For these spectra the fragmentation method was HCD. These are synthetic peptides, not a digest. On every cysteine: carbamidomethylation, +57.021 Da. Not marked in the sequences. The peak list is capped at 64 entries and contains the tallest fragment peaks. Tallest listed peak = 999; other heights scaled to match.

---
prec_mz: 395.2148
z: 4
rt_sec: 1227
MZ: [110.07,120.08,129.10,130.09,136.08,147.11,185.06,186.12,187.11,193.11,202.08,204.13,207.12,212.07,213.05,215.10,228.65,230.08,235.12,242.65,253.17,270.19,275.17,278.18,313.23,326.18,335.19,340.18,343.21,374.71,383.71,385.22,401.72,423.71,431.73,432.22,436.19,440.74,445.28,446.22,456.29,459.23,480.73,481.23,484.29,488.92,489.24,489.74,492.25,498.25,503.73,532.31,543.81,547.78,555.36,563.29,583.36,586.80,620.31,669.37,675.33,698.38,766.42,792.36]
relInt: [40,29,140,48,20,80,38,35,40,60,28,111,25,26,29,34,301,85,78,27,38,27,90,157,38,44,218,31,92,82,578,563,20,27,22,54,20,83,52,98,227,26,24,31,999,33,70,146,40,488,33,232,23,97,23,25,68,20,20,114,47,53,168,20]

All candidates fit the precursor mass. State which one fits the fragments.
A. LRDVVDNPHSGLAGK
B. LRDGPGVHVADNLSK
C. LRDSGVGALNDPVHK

Option A: LRDVVDNPHSGLAGK. A count of matched b and y ions gives 20 for A, 5 for B and 5 for C.

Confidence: 0.99
Ions assigned: {"147.11": "y1", "204.13": "y2", "275.17": "y3", "445.28": "y5", "532.31": "y6", "669.37": "y7", "335.19": "y7^2", "766.42": "y8", "383.71": "y8^2", "440.74": "y9^2", "498.25": "y10^2", "547.78": "y11^2", "488.92": "y14^3", "270.19": "b2", "385.22": "b3", "193.11": "b3^2", "484.29": "b4", "242.65": "b4^2", "583.36": "b5", "698.38": "b6", "129.10": "y1-18", "130.09": "y1-17", "186.12": "y2-18", "187.11": "y2-17", "326.18": "y7-18^2", "374.71": "y8-18^2", "431.73": "y9-18^2", "432.22": "y9-17^2", "489.24": "y10-18^2", "489.74": "y10-17^2", "253.17": "b2-17", "586.80": "b11-18^2", "456.29": "a4", "555.36": "a5", "202.08": "DN-28 internal", "207.12": "PH-28 internal", "215.10": "DV internal", "230.08": "DN internal", "235.12": "PH internal", "436.19": "NPHS internal", "492.25": "PHSGL internal", "563.29": "PHSGLA internal", "110.07": "H immonium"}